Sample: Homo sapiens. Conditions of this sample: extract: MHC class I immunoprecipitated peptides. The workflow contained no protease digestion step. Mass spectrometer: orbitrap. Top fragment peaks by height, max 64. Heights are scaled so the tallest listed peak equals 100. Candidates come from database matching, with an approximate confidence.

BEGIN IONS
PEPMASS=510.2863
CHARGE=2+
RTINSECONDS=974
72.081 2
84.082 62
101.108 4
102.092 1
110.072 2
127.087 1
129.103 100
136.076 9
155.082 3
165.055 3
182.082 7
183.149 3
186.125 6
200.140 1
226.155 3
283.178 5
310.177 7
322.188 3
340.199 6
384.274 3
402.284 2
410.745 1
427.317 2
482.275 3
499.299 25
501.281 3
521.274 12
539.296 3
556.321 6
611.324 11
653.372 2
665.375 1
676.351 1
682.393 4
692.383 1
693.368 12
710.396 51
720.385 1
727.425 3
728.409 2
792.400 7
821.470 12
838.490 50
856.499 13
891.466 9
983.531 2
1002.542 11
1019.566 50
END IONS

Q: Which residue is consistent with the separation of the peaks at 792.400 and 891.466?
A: The step is 99.066; valine (V) has residue mass 99.068 and matches it.

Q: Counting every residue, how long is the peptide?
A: 9 residues.

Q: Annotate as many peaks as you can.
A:
y1 +Y: 182.082
y2 +K: 310.177
y5 +GPG: 521.274
y7 +RD: 792.400
y8 +V: 891.466
b3 +KVR: 384.274
b4 +D: 499.299
b5 +G: 556.321
b6 +P: 653.372
b7 +G: 710.396
b8 +K: 838.490
b4-17: 482.275
b5-17: 539.296
b7-18: 692.383
b7-17: 693.368
b8-17: 821.470
b8-18^2: 410.745
a1: 101.108
precursor-18^2: 501.281
precursor: 1019.566
internal-GP-28: 127.087
internal-GP: 155.082
internal-GK: 186.125
internal-PGK: 283.178
internal-GPGK: 340.199
Imm-V: 72.081
Imm-K-17: 84.082
Imm-Y: 136.076

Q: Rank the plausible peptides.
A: KVRDGPGKY
Conf.: 99%

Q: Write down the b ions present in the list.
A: b3, b4, b5, b6, b7 and b8.

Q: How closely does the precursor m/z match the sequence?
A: Calculation gives m/z 510.2853, hence an error of +2.0 ppm.

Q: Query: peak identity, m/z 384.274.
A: Assignment for m/z 384.274: b3, i.e. the first 3 residues (KVR), charge 1+.